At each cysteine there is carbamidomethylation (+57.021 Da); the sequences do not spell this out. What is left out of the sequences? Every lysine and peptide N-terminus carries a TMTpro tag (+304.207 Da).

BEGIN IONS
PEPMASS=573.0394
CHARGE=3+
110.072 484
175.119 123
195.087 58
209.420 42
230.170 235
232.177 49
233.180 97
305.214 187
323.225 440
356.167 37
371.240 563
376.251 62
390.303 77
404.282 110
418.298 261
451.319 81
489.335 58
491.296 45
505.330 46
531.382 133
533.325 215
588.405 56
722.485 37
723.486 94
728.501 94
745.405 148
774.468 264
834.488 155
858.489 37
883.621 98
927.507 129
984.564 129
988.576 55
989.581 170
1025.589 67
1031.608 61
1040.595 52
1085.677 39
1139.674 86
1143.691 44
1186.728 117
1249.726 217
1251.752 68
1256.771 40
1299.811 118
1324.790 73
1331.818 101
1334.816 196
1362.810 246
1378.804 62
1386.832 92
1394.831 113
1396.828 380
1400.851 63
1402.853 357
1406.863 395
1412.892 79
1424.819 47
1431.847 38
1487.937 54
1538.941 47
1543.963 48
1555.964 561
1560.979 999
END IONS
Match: LITSDKK - 90%
Calculated monoisotopic mass: 1716.0967 Da; Precursor error: -0.2 ppm; Intensity explained: 13%; Bonds covered: 5 of 6; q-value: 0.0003; Species: Python bivittatus; Residues whose order the peaks leave open: S4-D5
Peak assignments: 305.214 [tag ion], 390.303 [a_1], 418.298 [b_1], 451.319 [y_1], 531.382 [b_2], 834.488 [b_5], 883.621 [y_2], 1085.677 [y_4], 1186.728 [y_5], 1299.811 [y_6]

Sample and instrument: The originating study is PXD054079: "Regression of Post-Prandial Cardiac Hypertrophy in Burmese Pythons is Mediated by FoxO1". The sample analysed here came from Python bivittatus. Recorded for this sample: material: heart ventricle tissue; mixed: pooled feeding timepoints (TMT multiplex). Digested with trypsin. Instrument for these spectra: Q Exactive HF-X. Processing: isotope clusters collapsed and converted to charge 1; other peaks left as measured.